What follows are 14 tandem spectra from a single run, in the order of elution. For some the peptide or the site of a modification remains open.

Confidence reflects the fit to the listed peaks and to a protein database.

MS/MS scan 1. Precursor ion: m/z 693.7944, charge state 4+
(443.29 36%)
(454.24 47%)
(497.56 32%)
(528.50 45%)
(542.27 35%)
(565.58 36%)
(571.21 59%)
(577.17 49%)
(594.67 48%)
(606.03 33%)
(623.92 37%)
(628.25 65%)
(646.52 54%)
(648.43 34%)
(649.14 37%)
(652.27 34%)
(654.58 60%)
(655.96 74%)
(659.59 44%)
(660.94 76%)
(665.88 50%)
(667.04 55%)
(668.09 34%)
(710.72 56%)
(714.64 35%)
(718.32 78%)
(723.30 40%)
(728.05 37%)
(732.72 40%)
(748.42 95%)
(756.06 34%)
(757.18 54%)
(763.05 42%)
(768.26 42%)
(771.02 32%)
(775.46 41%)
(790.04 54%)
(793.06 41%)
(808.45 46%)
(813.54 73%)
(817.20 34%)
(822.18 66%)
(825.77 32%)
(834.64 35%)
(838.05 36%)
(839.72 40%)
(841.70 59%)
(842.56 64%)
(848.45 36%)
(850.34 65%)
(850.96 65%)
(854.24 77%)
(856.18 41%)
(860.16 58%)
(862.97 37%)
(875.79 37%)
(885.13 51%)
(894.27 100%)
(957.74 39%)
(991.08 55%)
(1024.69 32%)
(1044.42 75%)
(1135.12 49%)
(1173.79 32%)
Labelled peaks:
| m/z | ion |
|---|---|
| 454.24 | y4 |
| 628.25 | y6 |
| 718.32 | b7 |
| 748.42 | y15^2 |
| 813.54 | y8 |
| 822.18 | y16^2 |
| 850.34 | y17^2 |
| 894.27 | y18^2 |
| 1044.42 | y11 |
Likeliest peptide: GHYESGSGQT(-h2o)SGFGQHESGSGQSSGYSK, 25%; or GHYES(-h2o)GSGQTSGFGQHESGSGQSSGYSK, 15%; or GHYESGS(-h2o)GQTSGFGQHESGSGQSSGYSK, 15%; or GHYESGSGQTS(-h2o)GFGQHESGSGQSSGYSK, 10%; or none of these, 35%
Localization is not certain.

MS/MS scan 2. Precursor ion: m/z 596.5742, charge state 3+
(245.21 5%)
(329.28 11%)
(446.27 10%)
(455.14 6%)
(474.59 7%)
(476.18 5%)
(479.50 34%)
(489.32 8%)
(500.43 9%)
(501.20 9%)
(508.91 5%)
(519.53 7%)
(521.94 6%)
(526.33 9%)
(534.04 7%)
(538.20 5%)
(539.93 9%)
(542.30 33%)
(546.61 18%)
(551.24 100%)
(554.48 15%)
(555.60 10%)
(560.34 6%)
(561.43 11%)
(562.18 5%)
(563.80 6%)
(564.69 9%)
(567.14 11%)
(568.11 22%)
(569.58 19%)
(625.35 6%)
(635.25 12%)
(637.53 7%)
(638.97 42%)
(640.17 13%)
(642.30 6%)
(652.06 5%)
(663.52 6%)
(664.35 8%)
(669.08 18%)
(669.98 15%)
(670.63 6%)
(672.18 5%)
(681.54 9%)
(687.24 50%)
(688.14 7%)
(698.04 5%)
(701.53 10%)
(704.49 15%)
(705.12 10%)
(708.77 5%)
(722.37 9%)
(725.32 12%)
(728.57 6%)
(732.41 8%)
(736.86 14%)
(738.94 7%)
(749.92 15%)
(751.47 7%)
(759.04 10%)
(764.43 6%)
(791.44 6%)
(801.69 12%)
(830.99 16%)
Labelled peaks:
| m/z | ion |
|---|---|
| 329.28 | y3 |
| 489.32 | y4 |
| 542.30 | y11-H2O^2 or b10^2 |
| 551.24 | y11^2 |
| 635.25 | y13^2 |
| 687.24 | b6 |
| 688.14 | b6 isotope |
| 704.49 | y7 |
| 749.92 | y15^2 |
Likeliest peptide: EC(cam)DNPAPQN(deam)GGASC(cam)PGR, 50%; or none of these, 50%

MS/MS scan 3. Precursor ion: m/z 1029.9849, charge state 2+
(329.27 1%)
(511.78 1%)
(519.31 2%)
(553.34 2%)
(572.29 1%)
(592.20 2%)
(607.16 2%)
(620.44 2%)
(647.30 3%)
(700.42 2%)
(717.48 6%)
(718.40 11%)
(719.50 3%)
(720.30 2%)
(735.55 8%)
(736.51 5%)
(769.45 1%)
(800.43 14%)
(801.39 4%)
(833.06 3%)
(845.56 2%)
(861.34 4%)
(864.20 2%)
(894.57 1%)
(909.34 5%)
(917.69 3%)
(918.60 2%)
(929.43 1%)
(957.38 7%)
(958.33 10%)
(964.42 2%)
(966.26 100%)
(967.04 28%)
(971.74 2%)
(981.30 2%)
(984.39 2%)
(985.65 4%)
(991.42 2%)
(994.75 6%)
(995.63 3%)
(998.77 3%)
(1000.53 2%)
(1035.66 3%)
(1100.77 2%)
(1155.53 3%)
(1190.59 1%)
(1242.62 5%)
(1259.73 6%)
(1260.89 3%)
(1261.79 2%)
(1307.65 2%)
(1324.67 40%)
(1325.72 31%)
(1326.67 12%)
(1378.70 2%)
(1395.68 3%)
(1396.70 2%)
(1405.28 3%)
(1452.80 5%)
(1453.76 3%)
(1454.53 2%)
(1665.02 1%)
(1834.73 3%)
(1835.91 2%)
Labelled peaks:
| m/z | ion |
|---|---|
| 329.27 | y3 |
| 647.30 | b8-NH3 |
| 717.48 | b9-H2O |
| 718.40 | b9-NH3 |
| 719.50 | b9-NH3 isotope |
| 735.55 | b9 |
| 800.43 | y7 |
| 801.39 | y7 isotope |
| 861.34 | y17^2 |
| 917.69 | y18^2 |
| 966.26 | y19^2 |
| 985.65 | y20-H2O^2 |
| 994.75 | y20^2 |
| 1242.62 | b14-NH3 |
| 1259.73 | b14 |
| 1260.89 | b14 isotope |
| 1324.67 | y12 |
| 1325.72 | y12 isotope |
| 1395.68 | y13 |
| 1396.70 | y13 isotope |
| 1452.80 | y14 |
| 1453.76 | y14 isotope |
Likeliest peptide: AGPP(ox)GPNGAP(ox)GEPQPC(cam)LTGPR, 20%; or AGPP(ox)GPNGAPGEP(ox)QPC(cam)LTGPR, 10%; or none of these, 70%
Localization is not certain.

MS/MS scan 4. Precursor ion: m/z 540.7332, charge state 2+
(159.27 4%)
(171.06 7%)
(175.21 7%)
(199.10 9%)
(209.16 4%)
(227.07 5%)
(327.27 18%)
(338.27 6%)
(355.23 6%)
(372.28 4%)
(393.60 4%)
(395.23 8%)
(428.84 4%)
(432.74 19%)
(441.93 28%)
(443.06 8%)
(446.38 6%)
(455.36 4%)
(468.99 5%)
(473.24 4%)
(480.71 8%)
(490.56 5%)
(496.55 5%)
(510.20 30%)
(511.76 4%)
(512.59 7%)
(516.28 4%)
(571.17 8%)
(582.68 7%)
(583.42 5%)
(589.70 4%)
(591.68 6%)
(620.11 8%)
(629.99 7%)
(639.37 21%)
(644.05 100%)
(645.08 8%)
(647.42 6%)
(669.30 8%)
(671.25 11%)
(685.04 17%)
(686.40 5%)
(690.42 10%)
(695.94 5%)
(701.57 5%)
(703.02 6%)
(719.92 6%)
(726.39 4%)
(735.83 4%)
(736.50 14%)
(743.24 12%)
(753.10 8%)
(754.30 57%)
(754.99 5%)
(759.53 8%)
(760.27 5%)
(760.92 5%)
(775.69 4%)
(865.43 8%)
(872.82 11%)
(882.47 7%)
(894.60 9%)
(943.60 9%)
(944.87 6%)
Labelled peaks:
| m/z | ion |
|---|---|
| 171.06 | a2 |
| 175.21 | y1 |
| 199.10 | b2 |
| 327.27 | b3 |
| 338.27 | y2 |
| 395.23 | y3 |
| 432.74 | y7-H2O^2 |
| 441.93 | y7^2 |
| 510.20 | y4 |
| 571.17 | b5 |
| 639.37 | y5 |
| 669.30 | b6-NH3 |
| 686.40 | b6 |
| 743.24 | b7 |
| 754.30 | y6 |
| 882.47 | y7 |
Likeliest peptide: (fo)-GLQDEDGYR, 90%
PTMs: formylation on the N-terminus; Elemental formula: C44H65N13O19; Monoisotopic mass: 1079.4520 Da; Intensity explained: 38%

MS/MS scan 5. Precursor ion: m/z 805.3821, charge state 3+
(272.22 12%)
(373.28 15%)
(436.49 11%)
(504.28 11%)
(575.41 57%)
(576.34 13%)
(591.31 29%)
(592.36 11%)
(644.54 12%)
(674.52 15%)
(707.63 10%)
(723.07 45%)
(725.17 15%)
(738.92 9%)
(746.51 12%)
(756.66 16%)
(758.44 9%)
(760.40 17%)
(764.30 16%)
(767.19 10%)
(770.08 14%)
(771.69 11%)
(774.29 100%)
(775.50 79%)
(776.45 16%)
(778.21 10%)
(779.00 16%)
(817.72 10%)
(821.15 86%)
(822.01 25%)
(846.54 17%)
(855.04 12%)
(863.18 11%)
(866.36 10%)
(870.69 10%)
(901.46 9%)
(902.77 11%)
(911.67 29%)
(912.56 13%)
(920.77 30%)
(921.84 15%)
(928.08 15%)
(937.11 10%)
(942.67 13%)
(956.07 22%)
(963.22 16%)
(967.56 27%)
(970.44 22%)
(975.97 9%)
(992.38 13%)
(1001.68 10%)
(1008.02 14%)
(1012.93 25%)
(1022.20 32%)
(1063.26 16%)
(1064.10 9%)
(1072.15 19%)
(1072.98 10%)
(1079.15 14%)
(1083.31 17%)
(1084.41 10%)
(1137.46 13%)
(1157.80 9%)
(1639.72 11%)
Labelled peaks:
| m/z | ion |
|---|---|
| 272.22 | y2 |
| 373.28 | y3 |
| 436.49 | b7^2 |
| 504.28 | y4 |
| 575.41 | y5 |
| 576.34 | y5 isotope |
| 674.52 | y6 |
| 723.07 | y13^2 |
| 758.44 | y7-NH3 |
| 774.29 | b6 |
| 821.15 | y15^2 |
| 911.67 | b16-H2O^2 |
| 920.77 | b16^2 |
| 956.07 | b17^2 |
| 970.44 | b8 |
| 1063.26 | b19-H2O^2 |
| 1072.15 | b19^2 |
| 1639.72 | b14 |
Likeliest peptide: RQEC(cam)SIPVC(cam)GQD(-h2o)QVTVAMTPR, 35%; or none of these, 65%

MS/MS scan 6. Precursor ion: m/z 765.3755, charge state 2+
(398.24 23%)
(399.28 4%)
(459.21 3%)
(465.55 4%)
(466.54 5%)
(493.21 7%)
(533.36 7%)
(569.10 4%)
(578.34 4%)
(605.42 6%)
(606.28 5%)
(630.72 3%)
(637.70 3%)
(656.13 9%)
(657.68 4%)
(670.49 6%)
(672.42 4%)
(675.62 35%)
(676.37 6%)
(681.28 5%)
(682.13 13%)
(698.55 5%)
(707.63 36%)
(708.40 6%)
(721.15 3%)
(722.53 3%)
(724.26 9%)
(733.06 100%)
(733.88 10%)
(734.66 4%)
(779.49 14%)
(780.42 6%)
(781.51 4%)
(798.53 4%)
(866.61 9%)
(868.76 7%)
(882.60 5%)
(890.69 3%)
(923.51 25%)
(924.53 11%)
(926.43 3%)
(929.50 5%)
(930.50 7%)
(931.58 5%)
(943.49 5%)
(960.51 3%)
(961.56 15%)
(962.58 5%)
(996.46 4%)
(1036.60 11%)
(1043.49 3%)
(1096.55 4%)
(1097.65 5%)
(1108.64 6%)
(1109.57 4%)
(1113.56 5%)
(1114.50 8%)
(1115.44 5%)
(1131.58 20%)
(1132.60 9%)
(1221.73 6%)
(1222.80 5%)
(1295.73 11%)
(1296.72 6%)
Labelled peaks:
| m/z | ion |
|---|---|
| 398.24 | y4 |
| 399.28 | y4 isotope |
| 493.21 | b4 |
| 578.34 | a5 |
| 779.49 | y8 |
| 780.42 | y8 isotope |
| 866.61 | y9 |
| 923.51 | y10 |
| 924.53 | y10 isotope |
| 943.49 | b9-NH3 |
| 960.51 | b9 |
| 1036.60 | y11 |
| 1113.56 | b11-H2O |
| 1114.50 | b11-NH3 |
| 1115.44 | b11-NH3 isotope |
| 1131.58 | b11 |
| 1132.60 | b11 isotope |
| 1221.73 | y13 |
| 1222.80 | y13 isotope |
Likeliest peptide: FC(cam)GQLGSPLGNPPGK selected as M+1, 65%; or FC(cam)GQ(deam)LGSPLGNPPGK, 25%
Either deamidation, or the instrument picked a heavier isotope.
Source protein: Complement C1r subcomponent (C1R, P00736); Organism: Homo sapiens

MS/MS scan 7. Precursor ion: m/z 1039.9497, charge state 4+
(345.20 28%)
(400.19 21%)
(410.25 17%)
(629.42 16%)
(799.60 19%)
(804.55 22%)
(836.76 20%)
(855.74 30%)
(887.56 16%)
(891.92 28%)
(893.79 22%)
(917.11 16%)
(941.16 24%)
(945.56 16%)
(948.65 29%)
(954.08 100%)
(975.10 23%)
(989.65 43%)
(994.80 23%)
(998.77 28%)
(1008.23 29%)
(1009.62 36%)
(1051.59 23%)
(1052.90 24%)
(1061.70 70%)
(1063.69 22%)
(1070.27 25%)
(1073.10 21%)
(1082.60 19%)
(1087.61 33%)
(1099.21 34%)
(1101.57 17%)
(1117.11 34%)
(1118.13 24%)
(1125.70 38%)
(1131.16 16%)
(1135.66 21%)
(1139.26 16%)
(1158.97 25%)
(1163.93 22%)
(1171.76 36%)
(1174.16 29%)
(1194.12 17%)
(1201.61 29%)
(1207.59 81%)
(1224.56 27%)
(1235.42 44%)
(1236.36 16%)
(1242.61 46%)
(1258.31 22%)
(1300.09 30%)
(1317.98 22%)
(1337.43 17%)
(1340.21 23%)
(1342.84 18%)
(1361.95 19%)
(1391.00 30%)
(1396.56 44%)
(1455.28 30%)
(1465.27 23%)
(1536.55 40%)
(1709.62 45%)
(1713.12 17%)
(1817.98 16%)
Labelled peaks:
| m/z | ion |
|---|---|
| 804.55 | y7 |
| 855.74 | b14^2 |
| 893.79 | y25^3 |
| 941.16 | b16^2 |
| 948.65 | y9 |
| 954.08 | y18^2 |
| 1009.62 | y28^3 |
| 1052.90 | b18-H2O^2 |
| 1061.70 | b18^2 |
| 1063.69 | y10 |
| 1082.60 | y20^2 |
| 1117.11 | b19-H2O^2 |
| 1125.70 | b19^2 |
| 1139.26 | y21^2 |
| 1194.12 | b21-H2O^2 |
| 1207.59 | b33^3 |
| 1224.56 | y23^2 |
| 1258.31 | b22-H2O^2 |
| 1340.21 | y25^2 |
| 1396.56 | y26^2 |
| 1455.28 | b25^2 |
| 1709.62 | b14 |
Likeliest peptide: QLYDHMIDDSM(ox)IC(cam)AGNLQ(deam)KPGQDTC(cam)QGDSGGPLTC(cam)EK, 20%; or QLYDHM(ox)IDDSMIC(cam)AGNLQKPGQDTC(cam)QGDSGGPLTC(cam)EK selected as M+1, 15%; or QLYDHM(ox)IDDSMIC(cam)AGNLQKPGQ(deam)DTC(cam)QGDSGGPLTC(cam)EK, 15%; or QLYDHM(ox)IDDSMIC(cam)AGNLQ(deam)KPGQDTC(cam)QGDSGGPLTC(cam)EK, 10%; or none of these, 40%

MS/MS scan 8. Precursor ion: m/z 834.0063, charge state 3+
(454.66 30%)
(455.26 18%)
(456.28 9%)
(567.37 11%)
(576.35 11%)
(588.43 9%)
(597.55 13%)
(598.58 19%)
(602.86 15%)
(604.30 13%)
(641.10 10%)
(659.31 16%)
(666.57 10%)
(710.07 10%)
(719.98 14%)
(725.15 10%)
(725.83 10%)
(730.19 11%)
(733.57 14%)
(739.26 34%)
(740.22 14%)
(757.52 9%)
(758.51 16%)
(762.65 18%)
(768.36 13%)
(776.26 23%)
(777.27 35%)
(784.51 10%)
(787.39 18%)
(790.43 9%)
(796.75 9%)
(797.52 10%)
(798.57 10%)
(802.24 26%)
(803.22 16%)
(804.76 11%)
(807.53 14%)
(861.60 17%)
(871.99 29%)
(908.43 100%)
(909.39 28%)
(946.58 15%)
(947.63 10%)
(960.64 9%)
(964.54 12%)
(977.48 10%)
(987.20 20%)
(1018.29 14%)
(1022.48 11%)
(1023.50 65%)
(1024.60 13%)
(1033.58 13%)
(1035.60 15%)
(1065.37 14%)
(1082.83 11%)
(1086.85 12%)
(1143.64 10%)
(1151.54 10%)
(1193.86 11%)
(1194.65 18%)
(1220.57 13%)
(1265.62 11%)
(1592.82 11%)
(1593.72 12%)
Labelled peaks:
| m/z | ion |
|---|---|
| 454.66 | y7^2 |
| 576.35 | y10^2 |
| 641.10 | y11^2 |
| 666.57 | b12-H2O^2 |
| 739.26 | b14^2 |
| 758.51 | b7 |
| 871.99 | y15^2 |
| 908.43 | y7 |
| 909.39 | y7 isotope |
| 987.20 | y17^2 |
| 1023.50 | y8 |
| 1024.60 | y8 isotope |
| 1086.85 | y19^2 |
| 1151.54 | y10 |
| 1220.57 | b11 |
| 1592.82 | b15 |
| 1593.72 | b15 isotope |
Likeliest peptide: EVVSLTEAC(cam)C(cam)AEGADPDC(cam)YD(-h2o)TR, 15%; or EVVSLTEAC(cam)C(cam)AEGADPD(-h2o)C(cam)YDTR, 15%; or EVVSLTEAC(cam)C(cam)AEGADPDC(cam)YDT(-h2o)R, 10%; or none of these, 60%
Localization is not certain.

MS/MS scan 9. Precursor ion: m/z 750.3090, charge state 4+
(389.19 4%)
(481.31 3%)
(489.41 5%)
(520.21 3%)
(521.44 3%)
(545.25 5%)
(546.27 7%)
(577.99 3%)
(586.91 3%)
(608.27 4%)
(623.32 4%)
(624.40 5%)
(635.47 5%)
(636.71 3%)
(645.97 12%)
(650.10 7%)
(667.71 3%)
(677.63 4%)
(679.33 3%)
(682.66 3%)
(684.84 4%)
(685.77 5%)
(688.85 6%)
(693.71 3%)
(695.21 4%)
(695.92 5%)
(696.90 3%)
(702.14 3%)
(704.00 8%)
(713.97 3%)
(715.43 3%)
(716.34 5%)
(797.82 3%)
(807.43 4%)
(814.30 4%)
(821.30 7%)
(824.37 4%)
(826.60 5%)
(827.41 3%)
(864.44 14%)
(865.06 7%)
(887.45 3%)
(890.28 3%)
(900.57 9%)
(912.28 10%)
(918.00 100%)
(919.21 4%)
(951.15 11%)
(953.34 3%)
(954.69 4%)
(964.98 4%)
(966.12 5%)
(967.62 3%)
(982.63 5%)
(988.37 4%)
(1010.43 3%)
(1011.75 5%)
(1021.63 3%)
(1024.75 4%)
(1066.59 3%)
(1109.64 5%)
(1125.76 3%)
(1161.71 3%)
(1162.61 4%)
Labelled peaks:
| m/z | ion |
|---|---|
| 389.19 | b3-H2O |
| 608.27 | b5 |
| 624.40 | y5 |
| 864.44 | y22^3 |
| 900.57 | y15^2 |
| 918.00 | y23^3 |
| 951.15 | b24^3 or y24^3 |
Likeliest peptide: FVC(cam)NSGYKIEGDEEMHC(cam)SDDGFWSK selected as M+1, 90%
PTMs: carbamidomethylation on C3 and carbamidomethylation on C17; Elemental formula: C128H181N33O45S3; Monoisotopic mass: 2996.2051 Da; Intensity explained: 38%

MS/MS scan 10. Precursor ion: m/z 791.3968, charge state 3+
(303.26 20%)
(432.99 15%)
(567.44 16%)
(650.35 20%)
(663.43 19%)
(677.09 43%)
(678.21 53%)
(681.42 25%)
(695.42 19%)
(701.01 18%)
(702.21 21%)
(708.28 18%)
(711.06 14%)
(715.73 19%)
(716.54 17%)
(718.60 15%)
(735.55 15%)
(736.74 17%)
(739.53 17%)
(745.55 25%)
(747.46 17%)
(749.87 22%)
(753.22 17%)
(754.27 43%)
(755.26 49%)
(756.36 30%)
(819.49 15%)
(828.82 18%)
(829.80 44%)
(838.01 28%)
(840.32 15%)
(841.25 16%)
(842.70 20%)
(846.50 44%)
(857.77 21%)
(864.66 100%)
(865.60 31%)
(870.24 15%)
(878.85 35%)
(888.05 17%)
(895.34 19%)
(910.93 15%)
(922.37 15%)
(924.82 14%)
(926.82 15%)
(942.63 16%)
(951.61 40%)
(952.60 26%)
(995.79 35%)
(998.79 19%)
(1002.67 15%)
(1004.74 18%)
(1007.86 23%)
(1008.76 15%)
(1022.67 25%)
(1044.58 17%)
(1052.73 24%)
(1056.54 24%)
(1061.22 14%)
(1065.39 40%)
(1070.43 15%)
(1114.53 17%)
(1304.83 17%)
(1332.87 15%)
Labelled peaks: none made
Likeliest peptide: none found

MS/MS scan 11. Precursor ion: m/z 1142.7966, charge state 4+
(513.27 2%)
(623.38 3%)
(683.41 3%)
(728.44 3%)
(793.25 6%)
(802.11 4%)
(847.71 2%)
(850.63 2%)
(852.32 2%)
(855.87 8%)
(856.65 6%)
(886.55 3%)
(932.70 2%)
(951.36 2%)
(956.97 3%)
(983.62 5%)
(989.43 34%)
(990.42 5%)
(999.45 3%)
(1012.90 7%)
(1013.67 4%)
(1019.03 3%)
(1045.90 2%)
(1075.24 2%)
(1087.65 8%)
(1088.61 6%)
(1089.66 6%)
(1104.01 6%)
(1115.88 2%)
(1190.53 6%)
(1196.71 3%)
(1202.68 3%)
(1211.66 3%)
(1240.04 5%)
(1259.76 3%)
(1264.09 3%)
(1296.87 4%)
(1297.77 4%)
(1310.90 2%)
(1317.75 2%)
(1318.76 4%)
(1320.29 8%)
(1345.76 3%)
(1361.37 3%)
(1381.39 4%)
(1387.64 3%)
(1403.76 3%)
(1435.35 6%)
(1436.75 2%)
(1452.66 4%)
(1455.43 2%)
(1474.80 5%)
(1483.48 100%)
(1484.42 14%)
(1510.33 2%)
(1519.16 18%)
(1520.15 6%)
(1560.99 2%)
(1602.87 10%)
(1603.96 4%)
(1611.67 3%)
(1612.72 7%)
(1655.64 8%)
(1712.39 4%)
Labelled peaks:
| m/z | ion |
|---|---|
| 728.44 | b7 |
| 886.55 | y15^2 |
| 989.43 | y25^3 |
| 1087.65 | b20-H2O^2 or b29-H2O^3 |
| 1345.76 | b13 |
| 1387.64 | y12 |
| 1435.35 | y24^2 |
| 1483.48 | y25^2 |
| 1519.16 | y26^2 |
| 1602.87 | b15 |
| 1603.96 | b15 isotope |
| 1712.39 | y29^2 |
Likeliest peptide: KTGQEALSQTTISWAPFQ(deam)DTSEYIISC(cam)HPVGTDEEPLQFR, 40%; or KTGQEALSQTTISWAPFQDTSEYIISC(cam)HPVGTDEEPLQFR selected as M+1, 30%; or none of these, 30%
Either deamidation, or the instrument picked a heavier isotope.

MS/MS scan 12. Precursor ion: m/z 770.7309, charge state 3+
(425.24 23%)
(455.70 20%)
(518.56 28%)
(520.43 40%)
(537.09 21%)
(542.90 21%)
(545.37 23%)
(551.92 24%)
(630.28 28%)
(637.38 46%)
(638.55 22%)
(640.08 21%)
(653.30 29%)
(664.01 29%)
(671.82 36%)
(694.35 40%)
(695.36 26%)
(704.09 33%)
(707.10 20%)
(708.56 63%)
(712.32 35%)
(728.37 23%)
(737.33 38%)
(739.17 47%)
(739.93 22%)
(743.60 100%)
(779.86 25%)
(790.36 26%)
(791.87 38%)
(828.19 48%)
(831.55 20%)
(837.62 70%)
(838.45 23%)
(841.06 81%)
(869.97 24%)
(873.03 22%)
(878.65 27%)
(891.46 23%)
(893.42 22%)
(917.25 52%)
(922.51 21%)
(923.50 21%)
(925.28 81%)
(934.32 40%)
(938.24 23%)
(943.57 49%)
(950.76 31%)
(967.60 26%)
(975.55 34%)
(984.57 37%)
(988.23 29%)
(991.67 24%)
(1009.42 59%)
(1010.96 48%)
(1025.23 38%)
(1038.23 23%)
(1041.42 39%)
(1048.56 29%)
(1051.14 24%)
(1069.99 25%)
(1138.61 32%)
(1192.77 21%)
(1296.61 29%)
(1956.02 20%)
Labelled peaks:
| m/z | ion |
|---|---|
| 425.24 | y3 |
| 637.38 | y5 |
| 638.55 | y5 isotope |
| 653.30 | b6-H2O |
| 671.82 | b12-H2O^2 |
| 737.33 | b13^2 |
| 837.62 | y7 or b15^2 |
| 943.57 | b17^2 |
| 950.76 | y8 |
| 1025.23 | b18^2 |
| 1138.61 | y10 |
Likeliest peptide: EFSHLGKED(-h2o)FTSLSLVLYSR, 10%; or EFS(-h2o)HLGKEDFTSLSLVLYSR, 10%; or E(-h2o)FSHLGKEDFTSLSLVLYSR, 5%; or EFSHLGKE(-h2o)DFTSLSLVLYSR, 5%; or none of these, 70%
Localization is not certain.

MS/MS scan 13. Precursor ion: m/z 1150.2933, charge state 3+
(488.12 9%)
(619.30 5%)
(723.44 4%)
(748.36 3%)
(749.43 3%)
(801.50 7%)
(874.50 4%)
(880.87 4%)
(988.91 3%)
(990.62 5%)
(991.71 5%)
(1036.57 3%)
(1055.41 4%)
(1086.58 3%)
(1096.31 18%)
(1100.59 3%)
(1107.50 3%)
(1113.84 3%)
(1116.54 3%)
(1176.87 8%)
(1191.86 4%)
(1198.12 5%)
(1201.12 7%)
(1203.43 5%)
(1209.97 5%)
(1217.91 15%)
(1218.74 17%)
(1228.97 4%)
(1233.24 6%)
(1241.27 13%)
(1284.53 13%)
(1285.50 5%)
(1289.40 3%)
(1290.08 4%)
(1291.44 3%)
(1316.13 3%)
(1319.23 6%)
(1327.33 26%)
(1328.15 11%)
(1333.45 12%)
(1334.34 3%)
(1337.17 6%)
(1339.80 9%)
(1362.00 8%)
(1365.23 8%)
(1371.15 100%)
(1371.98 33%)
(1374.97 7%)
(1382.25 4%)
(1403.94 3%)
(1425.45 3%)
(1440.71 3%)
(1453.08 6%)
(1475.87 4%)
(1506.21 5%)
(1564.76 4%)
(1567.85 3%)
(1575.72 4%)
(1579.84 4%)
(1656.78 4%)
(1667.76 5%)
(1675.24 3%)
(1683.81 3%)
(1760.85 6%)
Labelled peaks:
| m/z | ion |
|---|---|
| 619.30 | y5 |
| 1284.53 | y25-H2O^2 |
| 1333.45 | y26-H2O^2 |
Likeliest peptide: LPRGLGGIPPPGQSGLAVASALVDISQQ(deam)M(ox)PIVYK selected as M+2, 10%; or LPRGLGGIPPPGQSGLAVASALVDISQ(deam)QM(ox)PIVYK selected as M+2, 10%; or LPRGLGGIPPPGQSGLAVASALVDISQQM(ox)PIVYK selected as M+3, 5%; or none of these, 75%
Either deamidation, or the instrument picked a heavier isotope.

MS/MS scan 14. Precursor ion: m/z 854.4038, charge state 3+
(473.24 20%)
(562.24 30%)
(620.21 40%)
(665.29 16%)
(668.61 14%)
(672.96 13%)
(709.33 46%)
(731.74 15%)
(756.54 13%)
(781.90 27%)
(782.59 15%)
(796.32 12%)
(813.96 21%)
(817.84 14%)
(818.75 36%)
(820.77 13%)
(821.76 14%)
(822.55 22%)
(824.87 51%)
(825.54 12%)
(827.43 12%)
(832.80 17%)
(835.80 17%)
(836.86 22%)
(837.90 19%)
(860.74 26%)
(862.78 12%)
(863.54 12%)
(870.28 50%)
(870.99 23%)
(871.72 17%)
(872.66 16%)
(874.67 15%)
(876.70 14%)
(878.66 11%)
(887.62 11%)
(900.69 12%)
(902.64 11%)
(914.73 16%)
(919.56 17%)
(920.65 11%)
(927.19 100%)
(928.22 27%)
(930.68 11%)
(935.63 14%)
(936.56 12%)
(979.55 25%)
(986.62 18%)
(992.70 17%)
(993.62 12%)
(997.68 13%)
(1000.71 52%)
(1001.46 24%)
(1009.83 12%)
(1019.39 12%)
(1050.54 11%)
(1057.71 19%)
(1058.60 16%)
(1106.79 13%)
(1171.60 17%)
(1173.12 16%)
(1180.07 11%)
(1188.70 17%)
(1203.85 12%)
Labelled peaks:
| m/z | ion |
|---|---|
| 562.24 | y5 |
| 668.61 | b13^2 |
| 709.33 | y6 |
| 813.96 | b16^2 |
| 822.55 | y7 |
| 870.28 | b17^2 |
| 927.19 | b18^2 |
| 935.63 | y8 |
| 1000.71 | b19^2 |
| 1106.79 | b21^2 |
| 1188.70 | b12 |
Likeliest peptide: N(deam)SLLGMEGANSIFSGFLLFPDMEA, 65%; or NSLLGMEGAN(deam)SIFSGFLLFPDMEA, 20%; or none of these, 15%
Localization is not certain.

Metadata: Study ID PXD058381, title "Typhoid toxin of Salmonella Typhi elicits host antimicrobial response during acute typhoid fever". Source organism: Homo sapiens. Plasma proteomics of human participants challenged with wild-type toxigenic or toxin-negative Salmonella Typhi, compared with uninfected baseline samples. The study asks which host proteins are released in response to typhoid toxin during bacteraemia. The enzyme used for digestion was trypsin. Setup: LTQ Orbitrap Elite, CID. Low-resolution MS/MS; allow 0.5 m/z on fragment masses.